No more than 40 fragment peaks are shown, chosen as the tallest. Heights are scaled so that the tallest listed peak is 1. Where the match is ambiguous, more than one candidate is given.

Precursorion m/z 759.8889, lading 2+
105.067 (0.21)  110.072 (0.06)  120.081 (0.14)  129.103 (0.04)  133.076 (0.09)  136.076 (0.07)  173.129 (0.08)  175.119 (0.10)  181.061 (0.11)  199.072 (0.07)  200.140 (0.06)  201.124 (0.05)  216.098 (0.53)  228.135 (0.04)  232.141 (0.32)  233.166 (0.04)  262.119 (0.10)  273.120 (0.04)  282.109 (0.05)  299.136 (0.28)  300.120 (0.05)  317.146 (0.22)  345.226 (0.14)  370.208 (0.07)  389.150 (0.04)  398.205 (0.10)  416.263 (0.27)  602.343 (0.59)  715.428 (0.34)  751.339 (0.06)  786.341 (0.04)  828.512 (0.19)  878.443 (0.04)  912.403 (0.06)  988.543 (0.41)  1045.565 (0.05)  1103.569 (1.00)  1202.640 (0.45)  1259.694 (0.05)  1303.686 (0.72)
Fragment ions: 175.12 -> y1, 232.14 -> y2, 345.23 -> y3, 416.26 -> y4, 602.34 -> y5, 715.43 -> y6, 828.51 -> y7, 988.54 -> y8, 1103.57 -> y9, 1202.64 -> y10, 1303.69 -> y11, 216.10 -> b2, 317.15 -> b3, 199.07 -> b2-NH3, 299.14 -> b3-H2O, 300.12 -> b3-NH3, 398.21 -> b4-H2O, 786.34 -> b7-H2O, 173.13 -> int. TV-CO, 201.12 -> int. TV, 389.15 -> int. DC[+57.0215]L
ID: SQTVDC[+57.0215]LIWAIGR - almost certain
Calculated mass: 1517.7660 Da | Mass error: -1.8 ppm | Observed mass: 1517.763 Da | Stretches of unproven order: S1-Q2

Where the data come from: The sample was sourced from Enterobacter cloacae. Conditions of this sample: strain: ATCC 23355; material: cell lysate; extract: streptavidin enrichment of click-labelled proteins. Digestion protease: trypsin. Instrument = Q Exactive Plus. Where isotope peaks gave a fragment's charge, it was converted to its singly charged m/z.